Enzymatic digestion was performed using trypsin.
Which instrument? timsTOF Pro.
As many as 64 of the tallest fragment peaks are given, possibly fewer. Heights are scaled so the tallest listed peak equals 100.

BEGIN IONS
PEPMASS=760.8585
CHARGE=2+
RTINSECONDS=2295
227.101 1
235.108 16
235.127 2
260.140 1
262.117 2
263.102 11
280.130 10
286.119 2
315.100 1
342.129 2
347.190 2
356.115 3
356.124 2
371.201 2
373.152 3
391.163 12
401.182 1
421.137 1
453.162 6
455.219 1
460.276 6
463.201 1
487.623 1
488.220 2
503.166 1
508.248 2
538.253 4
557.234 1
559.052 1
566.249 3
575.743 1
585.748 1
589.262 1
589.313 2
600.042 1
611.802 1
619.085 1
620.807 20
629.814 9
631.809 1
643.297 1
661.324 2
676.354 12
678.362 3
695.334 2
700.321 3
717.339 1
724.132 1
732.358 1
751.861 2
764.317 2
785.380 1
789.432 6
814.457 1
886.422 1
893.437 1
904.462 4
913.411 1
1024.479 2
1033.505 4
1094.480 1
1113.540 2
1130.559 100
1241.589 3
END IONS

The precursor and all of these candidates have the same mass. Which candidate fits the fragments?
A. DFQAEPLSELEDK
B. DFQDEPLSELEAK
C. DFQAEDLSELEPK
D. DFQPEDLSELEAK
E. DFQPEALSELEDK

Candidate D. b and y ion matches: 4 for A, 9 for B, 4 for C, 12 for D and 7 for E.

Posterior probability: 99%
What each peak is:
ion	m/z
int(PE)	227.101
a2	235.108
b2	263.102
int(PED)	342.129
y3	347.190
b3-H2O	373.152
b3	391.163
y4	460.276
b4	488.220
y9-H2O 2+	508.248
y5	589.313
y11-H2O 2+	620.807
y11 2+	629.814
y6	676.354
precursor-H2O 2+	751.861
y7	789.432
y8	904.462
y9	1033.505
y10-NH3	1113.540
y10	1130.559
y11-NH3	1241.589